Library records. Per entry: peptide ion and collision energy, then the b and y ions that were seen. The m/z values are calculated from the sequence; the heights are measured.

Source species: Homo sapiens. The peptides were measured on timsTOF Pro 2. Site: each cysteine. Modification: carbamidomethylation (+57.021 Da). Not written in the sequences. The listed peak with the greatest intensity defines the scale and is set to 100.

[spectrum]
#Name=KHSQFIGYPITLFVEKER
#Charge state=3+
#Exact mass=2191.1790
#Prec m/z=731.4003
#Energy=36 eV
ProductMz;Height;Ion
529.775;100;b9²⁺
586.317;81;b10²⁺
660.367;66;y5
961.489;61;b8
798.426;59;b7
920.504;57;y15²⁺
481.252;55;b4
561.299;50;y4
782.940;49;y13²⁺
481.248;47;b8²⁺
964.020;46;y16²⁺
920.520;43;y7
266.161;29;b2
807.436;29;y6
404.222;27;y6²⁺
1272.674;26;b11
432.257;20;y3
1231.704;12;y10
1134.652;11;y9
616.356;10;y10²⁺
636.840;10;b11²⁺
1021.568;10;y8

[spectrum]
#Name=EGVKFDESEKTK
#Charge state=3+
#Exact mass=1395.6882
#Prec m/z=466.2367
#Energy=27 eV
ProductMz;Height;Ion
592.330;100;y5
505.298;50;y4
556.285;47;y9²⁺
836.400;39;y7
376.255;38;y3
492.238;30;y8²⁺
248.160;27;y2
634.330;27;y11²⁺
253.153;24;y4²⁺
721.373;22;y6
605.819;20;y10²⁺
676.330;17;b6
418.703;17;y7²⁺
296.669;15;y5²⁺
561.303;12;b5
361.190;11;y6²⁺
625.799;7;b11²⁺
805.373;7;b7
892.405;6;b8
983.468;6;y8
1111.563;5;y9
1021.447;5;b9
575.275;2;b10²⁺
286.140;2;b3
1149.542;2;b10

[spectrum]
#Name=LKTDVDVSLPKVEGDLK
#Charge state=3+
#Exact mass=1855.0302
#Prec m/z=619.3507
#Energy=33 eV
ProductMz;Height;Ion
807.933;100;y15²⁺
394.729;93;y7²⁺
1184.688;87;y11
757.409;85;y14²⁺
858.457;85;b8
885.504;73;y8
788.451;70;y7
699.896;69;y13²⁺
1085.620;66;y10
443.256;51;y8²⁺
557.329;49;b5
561.288;48;y5
672.356;39;b6
998.588;34;y9
432.245;31;y4
260.197;15;y2
660.356;15;y6
1299.715;15;y12